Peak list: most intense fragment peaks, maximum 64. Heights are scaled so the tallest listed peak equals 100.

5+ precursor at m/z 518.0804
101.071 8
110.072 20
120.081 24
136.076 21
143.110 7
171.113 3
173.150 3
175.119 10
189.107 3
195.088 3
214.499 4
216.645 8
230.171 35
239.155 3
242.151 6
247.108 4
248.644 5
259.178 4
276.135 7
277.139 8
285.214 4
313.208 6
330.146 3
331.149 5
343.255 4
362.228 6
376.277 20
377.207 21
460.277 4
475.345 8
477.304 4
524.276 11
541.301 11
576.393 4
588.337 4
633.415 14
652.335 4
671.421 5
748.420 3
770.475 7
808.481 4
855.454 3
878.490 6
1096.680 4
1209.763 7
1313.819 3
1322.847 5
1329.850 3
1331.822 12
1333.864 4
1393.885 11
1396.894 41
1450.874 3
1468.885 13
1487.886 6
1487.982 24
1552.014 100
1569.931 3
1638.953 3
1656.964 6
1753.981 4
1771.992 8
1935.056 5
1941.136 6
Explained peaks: 376.277 is y1 | 475.345 is y2 | 576.393 is y3 | 633.415 is y4 | 770.475 is y5 | 1331.822 is y8 | 1468.885 is y9 | 1569.931 is y10 | 1656.964 is y11 | 1771.992 is y12 | 1935.056 is y13 | 377.207 is b1 | 524.276 is b2 | 652.335 is b3 | 1313.819 is y8-H2O | 1450.874 is y9-H2O | 1638.953 is y11-H2O | 1753.981 is y12-H2O | 460.277 is b2-CH4SO | 588.337 is b3-CH4SO | 101.071 is Q immonium | 110.072 is H immonium | 120.081 is F immonium | 136.076 is Y immonium | 230.171 is tag ion
Candidate sequences: {"(tmt)-M(ox)FQYDSTHGK(tmt)FHGTVK(tmt)": 0.99}
Modified residues: a TMT 6/10/11-plex tag on the N-terminus, oxidation on M1, a TMT 6/10/11-plex tag on K10 and a TMT 6/10/11-plex tag on K16; Chemical formula: C109[13C]12H183N26[15N]3O31S; Monoisotopic mass: 2585.3669 Da; Share of listed intensity explained: 43%; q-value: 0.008; Source protein: Glyceraldehyde-3-phosphate dehydrogenase (GAPDH, P04406); Precursor neutral mass: 2585.366 Da; Specificity: one end was not made by the enzyme; Stretches of unproven order: G9-F11

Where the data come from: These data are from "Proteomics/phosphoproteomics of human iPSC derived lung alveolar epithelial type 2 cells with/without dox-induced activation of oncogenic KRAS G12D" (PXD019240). The sample was prepared from Homo sapiens. Digestion: trypsin. The peptides were measured on Q Exactive HF-X. Charge deconvolution was applied to those fragments whose charge was readable.